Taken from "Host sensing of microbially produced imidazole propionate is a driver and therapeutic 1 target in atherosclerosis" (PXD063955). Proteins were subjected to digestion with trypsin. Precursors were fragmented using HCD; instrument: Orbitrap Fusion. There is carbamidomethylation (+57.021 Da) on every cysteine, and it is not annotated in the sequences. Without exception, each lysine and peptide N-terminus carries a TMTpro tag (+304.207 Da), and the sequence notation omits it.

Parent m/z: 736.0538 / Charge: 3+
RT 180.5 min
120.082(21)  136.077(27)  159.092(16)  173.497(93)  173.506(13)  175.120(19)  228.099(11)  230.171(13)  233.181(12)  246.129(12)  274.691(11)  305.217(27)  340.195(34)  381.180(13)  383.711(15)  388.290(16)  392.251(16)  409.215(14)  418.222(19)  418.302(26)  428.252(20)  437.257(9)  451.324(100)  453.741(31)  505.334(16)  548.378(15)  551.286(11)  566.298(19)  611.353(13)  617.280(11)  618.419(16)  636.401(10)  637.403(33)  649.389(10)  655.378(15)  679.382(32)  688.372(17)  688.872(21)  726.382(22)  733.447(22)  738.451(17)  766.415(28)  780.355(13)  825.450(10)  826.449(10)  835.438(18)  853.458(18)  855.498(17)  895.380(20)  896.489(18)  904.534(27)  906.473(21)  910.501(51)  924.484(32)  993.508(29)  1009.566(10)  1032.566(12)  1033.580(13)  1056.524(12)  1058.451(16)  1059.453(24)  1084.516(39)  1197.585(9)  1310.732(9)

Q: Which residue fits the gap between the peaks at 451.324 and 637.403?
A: Difference 186.079, in line with tryptophan (W) (residue mass 186.079).

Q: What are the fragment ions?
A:
mz,ion
451.32,y1 +K
637.40,y2 +W
738.45,y3 +T
910.50,y5 +GD
1009.57,y6 +V
566.30,b2 +CT
679.38,b3 +L
766.42,b4 +S
924.48,b6 +SA
1084.52,b7 +C
835.44,b5-H2O
906.47,b6-H2O
437.26,a1
896.49,a6
1056.52,a7
159.09,immonium W
305.22,cleaved tag

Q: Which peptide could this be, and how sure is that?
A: CTLSSACLVGDTWK, probability 99%

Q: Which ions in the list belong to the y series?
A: y1, y2, y3, y5 and y6.

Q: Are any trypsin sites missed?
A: Zero missed sites.

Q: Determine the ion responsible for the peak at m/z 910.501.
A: m/z 910.501 is assigned as y5, that is, the last 5 residues (GDTWK), charge 1+.